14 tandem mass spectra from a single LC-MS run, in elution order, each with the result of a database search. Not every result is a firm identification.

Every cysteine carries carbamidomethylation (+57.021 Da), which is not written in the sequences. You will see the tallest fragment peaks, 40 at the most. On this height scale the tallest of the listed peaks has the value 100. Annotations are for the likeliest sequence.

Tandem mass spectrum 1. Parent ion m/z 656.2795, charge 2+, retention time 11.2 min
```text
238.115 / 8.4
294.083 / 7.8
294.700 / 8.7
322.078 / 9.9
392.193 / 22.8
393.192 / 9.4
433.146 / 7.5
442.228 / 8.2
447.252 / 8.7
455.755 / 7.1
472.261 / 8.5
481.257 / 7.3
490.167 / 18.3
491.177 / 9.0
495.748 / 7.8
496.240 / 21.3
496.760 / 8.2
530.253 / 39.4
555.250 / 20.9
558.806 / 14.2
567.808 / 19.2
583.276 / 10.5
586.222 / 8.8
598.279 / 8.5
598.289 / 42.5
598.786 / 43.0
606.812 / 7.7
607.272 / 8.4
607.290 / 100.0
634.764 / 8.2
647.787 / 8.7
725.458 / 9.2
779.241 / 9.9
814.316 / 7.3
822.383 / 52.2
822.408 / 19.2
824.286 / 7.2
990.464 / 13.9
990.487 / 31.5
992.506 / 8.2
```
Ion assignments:
a3	294.083
b3	322.078
b5-H3PO4	392.193
int. PS(+79.97)PA	433.146
b5	490.167
y9++	495.748
y10-H3PO4++	530.253
precursor-H3PO4++	607.290
b9-H3PO4	814.316
y7	822.383
y9	990.487
Match: GPS(+79.97)PAPASS(+79.97)PKR
Reliability: fair, 70%
Other candidates: GPS(+79.97)PAPAS(+79.97)SPKR, speculative, 15%
The doubt is over which residue is modified.
Organism: Homo sapiens | Neutral mass: 1310.544 Da

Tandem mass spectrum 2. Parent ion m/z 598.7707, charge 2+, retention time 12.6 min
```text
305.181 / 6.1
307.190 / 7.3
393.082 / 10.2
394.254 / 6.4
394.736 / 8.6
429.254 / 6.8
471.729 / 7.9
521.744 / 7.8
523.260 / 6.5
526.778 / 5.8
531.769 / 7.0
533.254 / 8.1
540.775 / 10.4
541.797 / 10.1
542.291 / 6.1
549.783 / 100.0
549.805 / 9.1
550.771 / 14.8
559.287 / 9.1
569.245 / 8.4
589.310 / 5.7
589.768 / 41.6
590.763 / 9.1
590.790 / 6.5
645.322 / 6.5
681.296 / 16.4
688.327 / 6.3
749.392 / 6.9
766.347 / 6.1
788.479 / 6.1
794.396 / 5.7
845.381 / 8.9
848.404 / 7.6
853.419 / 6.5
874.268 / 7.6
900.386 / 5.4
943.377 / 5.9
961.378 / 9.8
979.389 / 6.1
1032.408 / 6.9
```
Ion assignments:
y3	305.181
b3-H2O	307.190
y10-H3PO4++	471.729
precursor-H3PO4++	549.783
precursor-H2O++	589.768
b7-H3PO4	681.296
y7-NH3	688.327
y9	943.377
b9-H2O	961.378
b9	979.389
b10-H2O	1032.408
Match: RPAS(+79.97)GDDLSAK
Reliability: firm, 99%
Molecular formula: C45H78N15O21P | Precursor error: +2.9 ppm | Matched intensity: 49% | Organism: Homo sapiens | Neutral mass: 1195.527 Da

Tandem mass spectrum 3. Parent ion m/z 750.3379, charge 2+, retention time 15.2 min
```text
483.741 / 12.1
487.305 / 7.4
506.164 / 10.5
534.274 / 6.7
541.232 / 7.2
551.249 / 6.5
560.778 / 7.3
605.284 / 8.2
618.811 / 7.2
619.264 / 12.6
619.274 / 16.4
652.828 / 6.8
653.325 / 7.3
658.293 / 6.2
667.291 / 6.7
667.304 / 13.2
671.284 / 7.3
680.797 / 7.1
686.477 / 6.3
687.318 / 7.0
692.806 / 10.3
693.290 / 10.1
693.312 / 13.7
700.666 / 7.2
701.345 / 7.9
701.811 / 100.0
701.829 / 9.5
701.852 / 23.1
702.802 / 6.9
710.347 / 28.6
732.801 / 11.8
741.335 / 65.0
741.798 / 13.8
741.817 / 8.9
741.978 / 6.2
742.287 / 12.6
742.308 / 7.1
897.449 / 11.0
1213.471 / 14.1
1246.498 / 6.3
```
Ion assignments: nothing assigned
Match: none found
Neutral mass: 1498.661 Da

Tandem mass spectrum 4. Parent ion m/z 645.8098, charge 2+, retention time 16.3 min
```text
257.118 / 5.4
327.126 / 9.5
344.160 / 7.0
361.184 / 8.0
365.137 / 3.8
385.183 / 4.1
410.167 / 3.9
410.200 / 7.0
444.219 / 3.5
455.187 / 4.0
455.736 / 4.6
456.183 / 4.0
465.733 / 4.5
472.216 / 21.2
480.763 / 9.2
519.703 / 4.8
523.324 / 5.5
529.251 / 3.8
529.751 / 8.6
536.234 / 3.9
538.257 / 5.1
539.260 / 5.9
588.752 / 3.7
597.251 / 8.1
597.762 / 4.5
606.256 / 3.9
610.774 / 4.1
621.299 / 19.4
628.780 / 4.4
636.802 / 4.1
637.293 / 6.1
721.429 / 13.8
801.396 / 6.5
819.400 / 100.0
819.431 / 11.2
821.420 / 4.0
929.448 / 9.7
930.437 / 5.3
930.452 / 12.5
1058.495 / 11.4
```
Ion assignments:
b3-NH3	327.126
b3	344.160
int. QQQ	385.183
y7++	410.200
a4	444.219
b4-NH3	455.187
b4	472.216
y5-H3PO4	523.324
y9-H2O++	529.251
y9-NH3++	529.751
y9++	538.257
y5	621.299
precursor-H2O++	636.802
precursor-NH3++	637.293
y7-H3PO4	721.429
y7-H2O	801.396
y7	819.400
y8-H2O	929.448
y8-NH3	930.437
y9-NH3	1058.495
Match: SQQQPTPVT(+79.97)PK
Reliability: good, 90%
Molecular formula: C52H88N15O21P | Precursor error: +2.6 ppm | Matched intensity: 69% | Organism: Homo sapiens | Neutral mass: 1289.605 Da

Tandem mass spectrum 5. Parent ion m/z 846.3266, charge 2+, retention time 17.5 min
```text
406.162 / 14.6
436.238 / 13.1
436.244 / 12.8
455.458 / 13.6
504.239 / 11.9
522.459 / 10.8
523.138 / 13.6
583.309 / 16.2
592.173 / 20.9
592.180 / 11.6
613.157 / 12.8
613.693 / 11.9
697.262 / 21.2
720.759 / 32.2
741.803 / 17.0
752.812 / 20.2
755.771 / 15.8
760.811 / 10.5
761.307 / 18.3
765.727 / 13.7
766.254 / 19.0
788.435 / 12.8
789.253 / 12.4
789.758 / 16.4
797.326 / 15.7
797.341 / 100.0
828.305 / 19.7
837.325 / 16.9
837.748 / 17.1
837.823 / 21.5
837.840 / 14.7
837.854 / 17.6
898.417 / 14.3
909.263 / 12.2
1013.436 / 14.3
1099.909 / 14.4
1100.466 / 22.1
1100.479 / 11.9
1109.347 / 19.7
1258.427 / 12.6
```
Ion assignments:
y4	436.238
y5	583.309
b5	592.173
b13-H2O++	720.759
precursor-H3PO4++	797.341
precursor-H2O++	837.325
precursor-NH3++	837.823
y8	898.417
b8	909.263
y9	1013.436
y10	1100.479
b10	1109.347
Match: THS(+79.97)DASDDEAFTTSK
Reliability: tentative, 55%
Other candidates: T(+79.97)HSDASDDEAFTTSK, speculative, 30%
The doubt is over which residue is modified.
Organism: Homo sapiens | Neutral mass: 1690.639 Da

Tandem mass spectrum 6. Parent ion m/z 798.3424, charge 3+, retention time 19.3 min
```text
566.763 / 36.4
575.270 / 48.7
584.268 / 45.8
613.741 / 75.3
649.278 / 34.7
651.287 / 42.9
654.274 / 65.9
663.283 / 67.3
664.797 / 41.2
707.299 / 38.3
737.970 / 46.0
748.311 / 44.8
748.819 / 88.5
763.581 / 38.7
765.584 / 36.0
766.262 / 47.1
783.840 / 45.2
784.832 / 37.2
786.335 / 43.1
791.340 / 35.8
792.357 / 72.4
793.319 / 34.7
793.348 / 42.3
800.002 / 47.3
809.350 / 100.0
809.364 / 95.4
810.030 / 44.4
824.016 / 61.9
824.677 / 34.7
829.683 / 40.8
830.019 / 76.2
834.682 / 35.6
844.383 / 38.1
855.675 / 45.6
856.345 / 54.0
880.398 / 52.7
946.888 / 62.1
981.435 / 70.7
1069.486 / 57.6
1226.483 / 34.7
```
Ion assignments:
y5-H2O	575.270
y11++	584.268
b12++	613.741
b13-H2O++	654.274
b13++	663.283
b15-H2O++	748.311
b15-NH3++	748.819
b16-H2O++	783.840
y7-H2O	791.340
y7	809.350
y8	880.398
y9	981.435
b12	1226.483
Match: RTGGPAY(+79.97)GPSSDVSTASETESEK
Reliability: tentative, 60%
Other candidates: another sequence or form, tentative, 40%
Neutral mass: 2392.005 Da

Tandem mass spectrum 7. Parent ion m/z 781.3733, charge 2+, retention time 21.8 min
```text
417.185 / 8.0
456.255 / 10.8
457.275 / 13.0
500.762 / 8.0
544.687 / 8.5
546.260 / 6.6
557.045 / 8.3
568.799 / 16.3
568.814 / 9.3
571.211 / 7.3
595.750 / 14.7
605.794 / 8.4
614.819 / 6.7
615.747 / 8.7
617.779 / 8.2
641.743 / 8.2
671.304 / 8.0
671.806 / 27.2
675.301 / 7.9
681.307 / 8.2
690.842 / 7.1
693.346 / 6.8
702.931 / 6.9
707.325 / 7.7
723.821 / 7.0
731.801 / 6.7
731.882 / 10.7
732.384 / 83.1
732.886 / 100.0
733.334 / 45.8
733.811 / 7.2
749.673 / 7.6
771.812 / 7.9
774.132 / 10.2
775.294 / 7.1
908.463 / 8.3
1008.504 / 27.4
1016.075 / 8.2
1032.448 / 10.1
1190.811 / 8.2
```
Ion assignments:
y4	456.255
y11-H3PO4++	568.799
y11++	617.779
y12++	675.301
precursor-H3PO4++	732.384
precursor-H3PO4++ 13C	732.886
b10-H3PO4	1008.504
Match: LVDVSPDRGS(+79.97)PPSR
Reliability: tentative, 55%
Other candidates: another sequence or form, tentative, 45%
Neutral mass: 1560.732 Da

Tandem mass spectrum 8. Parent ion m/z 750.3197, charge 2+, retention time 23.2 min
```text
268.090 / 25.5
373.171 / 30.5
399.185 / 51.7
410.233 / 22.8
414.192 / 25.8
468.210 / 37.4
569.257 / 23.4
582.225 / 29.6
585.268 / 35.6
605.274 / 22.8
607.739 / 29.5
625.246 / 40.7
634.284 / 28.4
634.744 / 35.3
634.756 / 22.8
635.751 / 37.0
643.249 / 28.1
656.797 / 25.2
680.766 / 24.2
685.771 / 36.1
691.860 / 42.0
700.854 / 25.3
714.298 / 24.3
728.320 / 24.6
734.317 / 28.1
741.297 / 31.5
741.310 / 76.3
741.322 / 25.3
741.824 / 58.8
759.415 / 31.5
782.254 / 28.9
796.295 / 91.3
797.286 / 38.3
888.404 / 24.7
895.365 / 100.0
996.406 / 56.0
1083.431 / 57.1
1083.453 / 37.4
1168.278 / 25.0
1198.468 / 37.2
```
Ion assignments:
b4-H2O	399.185
b6	605.274
y11-NH3++	634.744
y11++	643.249
precursor-H2O++	741.310
y6	796.295
y7	895.365
y8	996.406
y9	1083.431
y10	1198.468
Match: LTSDSTVY(+79.97)DYAGK
Reliability: fair, 70%
Other candidates: LTSDSTVYDY(+79.97)AGK, speculative, 25%
The doubt is over which residue is modified.
Organism: Homo sapiens | Neutral mass: 1498.625 Da

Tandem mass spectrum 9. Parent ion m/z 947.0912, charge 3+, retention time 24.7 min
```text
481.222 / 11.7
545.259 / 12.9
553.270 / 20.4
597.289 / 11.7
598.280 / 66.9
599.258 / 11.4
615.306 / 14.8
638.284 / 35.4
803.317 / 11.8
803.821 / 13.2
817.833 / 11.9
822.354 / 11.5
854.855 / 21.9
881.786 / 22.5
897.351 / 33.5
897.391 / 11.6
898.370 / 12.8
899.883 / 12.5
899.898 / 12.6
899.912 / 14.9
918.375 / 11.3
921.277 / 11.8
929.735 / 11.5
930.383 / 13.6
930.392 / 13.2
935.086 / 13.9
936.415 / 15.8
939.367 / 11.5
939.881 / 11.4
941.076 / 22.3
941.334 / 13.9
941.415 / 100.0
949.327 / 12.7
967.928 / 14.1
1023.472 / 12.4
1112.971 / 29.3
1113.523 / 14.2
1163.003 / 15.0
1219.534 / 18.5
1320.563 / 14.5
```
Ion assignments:
y10++	545.259
b6-H2O	597.289
b6-NH3	598.280
b6	615.306
y14++	803.317
y14++ 13C	803.821
precursor-H2O+++	941.076
precursor-NH3+++	941.415
y19++	1112.971
y21++	1219.534
y23++	1320.563
Match: QATTNVYQVQTGSEY(+79.97)TDTSNHSSLK
Reliability: speculative, 20%
Other candidates: QATTNVYQVQTGSEYTDTSNHS(+79.97)SLK, speculative, 10%; QATTNVYQVQTGSEYTDTSNHSS(+79.97)LK, speculative, 10%; QATTNVYQVQTGS(+79.97)EYTDTSNHSSLK, speculative, 5%; another sequence or form, tentative, 55%
The doubt is over which residue is modified.
Neutral mass: 2838.252 Da

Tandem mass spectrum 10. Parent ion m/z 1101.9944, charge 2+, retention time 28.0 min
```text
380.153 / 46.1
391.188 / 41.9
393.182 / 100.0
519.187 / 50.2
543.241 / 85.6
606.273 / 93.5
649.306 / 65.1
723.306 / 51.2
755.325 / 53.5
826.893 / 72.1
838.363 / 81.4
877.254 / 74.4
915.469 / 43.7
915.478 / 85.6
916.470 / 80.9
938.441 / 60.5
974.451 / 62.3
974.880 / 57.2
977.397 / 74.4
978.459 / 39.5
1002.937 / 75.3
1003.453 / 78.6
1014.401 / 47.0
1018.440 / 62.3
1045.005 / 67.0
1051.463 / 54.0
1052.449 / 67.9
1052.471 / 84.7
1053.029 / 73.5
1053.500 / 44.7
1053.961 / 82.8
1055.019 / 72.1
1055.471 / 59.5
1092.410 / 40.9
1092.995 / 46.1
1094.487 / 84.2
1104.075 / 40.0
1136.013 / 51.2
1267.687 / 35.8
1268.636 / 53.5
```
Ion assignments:
y3	391.188
b5	543.241
y5	606.273
b7	755.325
b8-H3PO4	838.363
y8	915.478
y17++	938.441
y18++	1002.937
y19++	1051.463
precursor-H2O++	1092.995
Match: TPESQPDT(+79.97)PPGTPLVSQDEK
Reliability: fair, 75%
Other candidates: TPESQPDTPPGT(+79.97)PLVSQDEK, speculative, 10%; another sequence or form, speculative, 15%
The doubt is over which residue is modified.
Organism: Homo sapiens | Neutral mass: 2201.974 Da

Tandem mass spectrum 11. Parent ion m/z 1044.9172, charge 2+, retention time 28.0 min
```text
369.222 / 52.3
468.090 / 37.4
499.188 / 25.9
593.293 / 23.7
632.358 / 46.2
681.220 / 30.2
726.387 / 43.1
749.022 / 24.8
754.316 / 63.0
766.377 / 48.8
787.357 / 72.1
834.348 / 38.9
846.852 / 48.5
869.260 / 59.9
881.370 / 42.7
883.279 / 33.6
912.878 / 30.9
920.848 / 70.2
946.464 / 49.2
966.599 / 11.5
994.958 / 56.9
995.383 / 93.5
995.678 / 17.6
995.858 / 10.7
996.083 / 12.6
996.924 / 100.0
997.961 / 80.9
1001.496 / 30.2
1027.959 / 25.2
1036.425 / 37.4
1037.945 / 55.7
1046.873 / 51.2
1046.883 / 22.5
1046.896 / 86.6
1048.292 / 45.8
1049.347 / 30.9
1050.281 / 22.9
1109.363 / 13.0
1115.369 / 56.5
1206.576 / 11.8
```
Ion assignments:
b6	681.220
y6	726.387
b8	883.279
y10	1206.576
Match: TAS(+79.97)PEDSDMPDHDLEPPR
Reliability: tentative, 40%
Other candidates: T(+79.97)ASPEDSDMPDHDLEPPR, speculative, 15%; TASPEDS(+79.97)DMPDHDLEPPR, speculative, 5%; another sequence or form, tentative, 40%
The doubt is over which residue is modified.
Neutral mass: 2087.820 Da

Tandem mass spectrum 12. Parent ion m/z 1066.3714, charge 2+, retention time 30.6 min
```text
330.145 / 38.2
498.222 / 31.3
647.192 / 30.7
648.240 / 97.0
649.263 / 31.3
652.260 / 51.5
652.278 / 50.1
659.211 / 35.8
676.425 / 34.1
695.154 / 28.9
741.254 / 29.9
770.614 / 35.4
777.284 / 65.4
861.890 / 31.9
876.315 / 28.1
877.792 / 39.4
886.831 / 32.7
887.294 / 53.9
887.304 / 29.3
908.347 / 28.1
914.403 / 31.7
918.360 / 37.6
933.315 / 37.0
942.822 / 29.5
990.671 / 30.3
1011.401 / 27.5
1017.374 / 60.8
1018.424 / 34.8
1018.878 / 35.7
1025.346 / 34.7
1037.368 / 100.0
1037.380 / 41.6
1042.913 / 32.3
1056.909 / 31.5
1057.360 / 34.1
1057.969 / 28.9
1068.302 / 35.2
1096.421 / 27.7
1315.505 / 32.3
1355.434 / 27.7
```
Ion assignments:
y4	648.240
b5	652.260
y5	777.284
y12-H2O++	877.792
precursor-H3PO4++	1017.374
y7	1037.368
precursor-H2O++	1057.360
Match: VMEYEY(+79.97)EAEMEETY(+79.97)R
Reliability: fair, 75%
Other candidates: VMEY(+79.97)EYEAEMEETY(+79.97)R, speculative, 15%
The doubt is over which residue is modified.
Organism: Homo sapiens | Neutral mass: 2130.728 Da

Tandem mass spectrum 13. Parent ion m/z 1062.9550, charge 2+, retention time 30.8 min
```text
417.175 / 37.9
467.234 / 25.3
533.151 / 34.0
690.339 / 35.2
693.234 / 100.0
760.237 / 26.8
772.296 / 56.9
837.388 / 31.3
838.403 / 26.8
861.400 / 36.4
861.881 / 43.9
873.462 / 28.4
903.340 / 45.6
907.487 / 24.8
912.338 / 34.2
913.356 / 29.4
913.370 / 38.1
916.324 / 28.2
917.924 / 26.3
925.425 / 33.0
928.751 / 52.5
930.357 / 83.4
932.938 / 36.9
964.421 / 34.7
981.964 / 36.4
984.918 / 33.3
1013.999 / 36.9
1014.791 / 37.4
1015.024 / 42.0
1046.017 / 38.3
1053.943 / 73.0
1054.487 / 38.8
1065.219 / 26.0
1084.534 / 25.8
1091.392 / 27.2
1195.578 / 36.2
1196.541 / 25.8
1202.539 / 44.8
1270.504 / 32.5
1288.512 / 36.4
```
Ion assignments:
b6	772.296
y6	837.388
b8-H2O	912.338
b8	930.357
precursor-H2O++	1053.943
b12-H2O	1270.504
b12	1288.512
Match: ASEQIY(+79.97)GTPSSSPYECLR
Reliability: tentative, 60%
Other candidates: another sequence or form, tentative, 40%
Neutral mass: 2123.895 Da

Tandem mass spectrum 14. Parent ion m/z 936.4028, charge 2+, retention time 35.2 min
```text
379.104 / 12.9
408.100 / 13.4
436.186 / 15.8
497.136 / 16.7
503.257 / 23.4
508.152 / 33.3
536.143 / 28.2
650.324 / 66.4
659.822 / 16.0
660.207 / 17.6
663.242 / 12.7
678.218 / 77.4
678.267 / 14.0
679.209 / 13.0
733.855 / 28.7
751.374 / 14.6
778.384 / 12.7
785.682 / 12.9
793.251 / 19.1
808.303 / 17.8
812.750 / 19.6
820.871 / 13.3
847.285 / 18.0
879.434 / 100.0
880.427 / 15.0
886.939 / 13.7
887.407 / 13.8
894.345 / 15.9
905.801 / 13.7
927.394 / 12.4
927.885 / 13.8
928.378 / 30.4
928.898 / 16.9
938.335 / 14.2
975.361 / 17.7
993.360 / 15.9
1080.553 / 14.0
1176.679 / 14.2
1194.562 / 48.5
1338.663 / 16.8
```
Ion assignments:
a2	379.104
y4	503.257
a3	508.152
b3	536.143
y5	650.324
y12-H2O++	659.822
b5-H2O	660.207
b5	678.218
y6	778.384
b6	793.251
y7	879.434
precursor-H3PO4++	887.407
precursor-H2O++	927.394
precursor-NH3++	927.885
precursor-NH3++ 13C	928.378
b8	993.360
Match: Y(+79.97)YEAADTVTQFDNVR
Reliability: good, 90%
Other candidates: YY(+79.97)EAADTVTQFDNVR, speculative, 5%
The doubt is over which residue is modified.
Molecular formula: C79H115N20O31P | Precursor error: +7.2 ppm | Matched intensity: 55% | Organism: Homo sapiens | Neutral mass: 1870.791 Da

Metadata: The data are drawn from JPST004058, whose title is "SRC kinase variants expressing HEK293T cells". The origin of the sample is Homo sapiens. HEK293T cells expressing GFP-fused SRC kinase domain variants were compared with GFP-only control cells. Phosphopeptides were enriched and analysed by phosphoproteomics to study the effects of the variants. Sample conditions: strain: HEK293T; material: cell lysate; extract: TiO2 phosphopeptide enrichment. Digest: trypsin.